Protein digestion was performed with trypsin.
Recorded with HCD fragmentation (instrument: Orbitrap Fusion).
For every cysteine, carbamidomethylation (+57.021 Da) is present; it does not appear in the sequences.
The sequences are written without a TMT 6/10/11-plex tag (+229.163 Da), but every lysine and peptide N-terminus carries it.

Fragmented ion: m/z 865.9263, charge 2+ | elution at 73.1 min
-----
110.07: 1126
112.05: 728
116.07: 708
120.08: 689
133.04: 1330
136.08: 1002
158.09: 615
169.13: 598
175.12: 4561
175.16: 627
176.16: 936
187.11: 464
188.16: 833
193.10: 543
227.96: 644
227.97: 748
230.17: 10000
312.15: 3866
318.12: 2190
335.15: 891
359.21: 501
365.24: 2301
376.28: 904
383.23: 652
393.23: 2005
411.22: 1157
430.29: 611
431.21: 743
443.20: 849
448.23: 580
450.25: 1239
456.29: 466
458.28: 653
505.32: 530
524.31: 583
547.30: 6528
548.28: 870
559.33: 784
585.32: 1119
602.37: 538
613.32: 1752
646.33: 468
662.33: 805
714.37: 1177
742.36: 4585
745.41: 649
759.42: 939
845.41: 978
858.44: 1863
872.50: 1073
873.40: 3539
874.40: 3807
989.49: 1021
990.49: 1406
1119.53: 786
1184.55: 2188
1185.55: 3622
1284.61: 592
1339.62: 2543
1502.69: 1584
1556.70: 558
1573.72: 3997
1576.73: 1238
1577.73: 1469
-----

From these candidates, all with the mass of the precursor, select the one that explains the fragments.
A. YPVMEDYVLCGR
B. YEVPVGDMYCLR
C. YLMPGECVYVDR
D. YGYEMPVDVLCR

Choice D (YGYEMPVDVLCR). Per candidate, the matched b and y ions number 3 for A, 4 for B, 3 for C and 13 for D.

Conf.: 99%
Peak identities:
175.12 y1
335.15 y2
448.23 y3
547.30 y4
662.33 y5
858.44 y7
989.49 y8
393.23 b1
450.25 b2
613.32 b3
742.36 b4
873.40 b5
1184.55 b8
158.09 y1-NH3
318.12 y2-NH3
431.21 y3-NH3
365.24 a1
585.32 a3
714.37 a4
845.41 a5
312.15 internal PVD
411.22 internal PVDV
443.20 internal MPVD
524.31 internal PVDVL
133.04 imm. C(cam)
136.08 imm. Y
230.17 cleaved tag
874.40 b5 iso1